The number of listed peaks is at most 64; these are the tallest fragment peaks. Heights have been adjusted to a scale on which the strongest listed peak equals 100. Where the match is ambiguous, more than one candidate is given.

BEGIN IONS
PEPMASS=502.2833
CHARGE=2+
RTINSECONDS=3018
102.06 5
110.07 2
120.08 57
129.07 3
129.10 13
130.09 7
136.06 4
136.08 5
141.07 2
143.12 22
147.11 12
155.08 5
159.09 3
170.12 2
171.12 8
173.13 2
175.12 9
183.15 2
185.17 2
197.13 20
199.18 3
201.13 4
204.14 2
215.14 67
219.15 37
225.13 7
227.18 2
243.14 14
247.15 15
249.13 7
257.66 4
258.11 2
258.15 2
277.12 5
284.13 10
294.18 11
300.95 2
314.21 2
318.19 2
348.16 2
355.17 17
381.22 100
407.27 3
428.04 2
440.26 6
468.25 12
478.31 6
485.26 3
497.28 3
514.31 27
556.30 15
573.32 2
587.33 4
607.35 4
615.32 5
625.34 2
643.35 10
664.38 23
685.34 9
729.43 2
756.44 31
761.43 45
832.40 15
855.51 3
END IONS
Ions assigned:
- y1 +K, 147.11
- y2 +F, 294.18
- y3 +I, 407.27
- y4 +A, 478.31
- y5 +E, 607.35
- y6 +G, 664.38
- y7 +P, 761.43
- y7++, 381.22
- b2 +EL, 243.14
- y1-H2O, 129.10
- y1-NH3, 130.09
- b2-H2O, 225.13
- a1, 102.06
- a2, 215.14
- int PG, 155.08
- int GEA, 258.11
- int PGE, 284.13
- int PGEA, 355.17
- int PGEAI, 468.25
- int PGEAIF, 615.32
- Imm-F, 120.08
Shortlist:
1. ELPGEAIFK (99%)
PTMs: none
Formula: C47H74N10O14
Calculated monoisotopic mass: 1002.5386 Da
Mass error: +13.4 ppm
Share of listed intensity explained: 58%
Cleavages seen: 7 of 8
Taxon: Brochothrix thermosphacta
Observed mass: 1002.552 Da
Likely also present: AVFEAYFR, 2+, precursor 501.76. Ions: b2 171.12, y1 175.12, b3 318.19, y3 485.26, y4 556.30, y5 685.34, y6 832.40

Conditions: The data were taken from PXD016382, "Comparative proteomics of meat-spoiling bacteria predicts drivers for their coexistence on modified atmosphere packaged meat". Sample conditions: material: bacterial cells; medium: meat simulation medium; time: exponential growth phase. For digestion, trypsin was used. MS2 spectra: HCD, acquired on Q Exactive HF-X.